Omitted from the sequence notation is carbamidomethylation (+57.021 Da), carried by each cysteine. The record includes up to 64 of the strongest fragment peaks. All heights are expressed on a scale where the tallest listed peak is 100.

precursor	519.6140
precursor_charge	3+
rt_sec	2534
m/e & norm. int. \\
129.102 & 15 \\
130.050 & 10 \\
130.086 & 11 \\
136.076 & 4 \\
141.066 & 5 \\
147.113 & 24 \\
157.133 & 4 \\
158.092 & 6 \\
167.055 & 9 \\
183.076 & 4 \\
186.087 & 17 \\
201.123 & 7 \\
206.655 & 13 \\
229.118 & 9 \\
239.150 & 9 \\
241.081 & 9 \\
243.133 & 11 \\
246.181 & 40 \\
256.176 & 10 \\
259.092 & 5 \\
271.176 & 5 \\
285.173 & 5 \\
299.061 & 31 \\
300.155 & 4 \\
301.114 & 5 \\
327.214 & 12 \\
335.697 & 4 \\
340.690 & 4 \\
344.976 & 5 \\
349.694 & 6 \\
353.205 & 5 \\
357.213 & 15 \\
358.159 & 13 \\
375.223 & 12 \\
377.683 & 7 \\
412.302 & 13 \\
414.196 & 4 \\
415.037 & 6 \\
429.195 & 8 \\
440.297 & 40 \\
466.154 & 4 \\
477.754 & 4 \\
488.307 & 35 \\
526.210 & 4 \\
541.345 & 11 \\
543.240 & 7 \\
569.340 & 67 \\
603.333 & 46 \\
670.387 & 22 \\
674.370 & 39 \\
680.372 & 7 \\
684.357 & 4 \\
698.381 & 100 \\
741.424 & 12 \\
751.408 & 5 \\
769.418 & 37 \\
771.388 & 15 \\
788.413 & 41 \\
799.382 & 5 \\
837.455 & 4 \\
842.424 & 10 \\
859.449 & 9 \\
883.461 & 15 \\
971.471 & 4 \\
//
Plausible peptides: {"VRALEEANADLEVK": 0.99}
Chemical formula: C66H113N19O24 | Cleavages seen: 12 of 13 | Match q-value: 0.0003 | Neutral mass: 1555.820 Da
Fragment matches: 129.102 is y1-H2O; 130.086 is y1-NH3; 147.113 is y1; 158.092 is int(AN-CO); 186.087 is int(AN); 201.123 is int(DL-CO); 229.118 is int(DL); 239.150 is b2-NH3; 241.081 is int(EE-H2O); 243.133 is int(LE); 246.181 is y2; 256.176 is b2; 259.092 is int(EE); 285.173 is b5 2+; 300.155 is int(ADL); 301.114 is int(NAD); 327.214 is b3; 340.690 is b6-H2O 2+; 349.694 is b6 2+; 357.213 is y3-H2O; 358.159 is int(DLE); 375.223 is y3; 412.302 is a4; 414.196 is int(NADL); 429.195 is int(ADLE); 440.297 is b4; 477.754 is b9 2+; 488.307 is y4; 541.345 is a5; 569.340 is b5; 603.333 is y5; 670.387 is a6; 674.370 is y6; 680.372 is b6-H2O; 698.381 is b6; 741.424 is a7; 751.408 is b7-H2O; 769.418 is b7; 771.388 is y7-NH3; 788.413 is y7; 842.424 is y8-NH3; 859.449 is y8; 883.461 is b8; 971.471 is y9-NH3

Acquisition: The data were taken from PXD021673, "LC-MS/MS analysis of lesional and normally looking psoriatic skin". Species of origin: Homo sapiens. Label-free proteomics of skin biopsies comparing lesional and normally looking (uninvolved) skin of plaque psoriasis patients with skin of healthy volunteers. Each patient gave a paired lesional and uninvolved biopsy; volunteers gave one biopsy each (5 per group). Differentially expressed proteins were examined for metabolic changes and estrogen-responsive proteins. Experimental condition: material: healthy skin; clinical group: healthy volunteer. The protease here was trypsin. Instrument used: Q Exactive. Fragmentation used: HCD.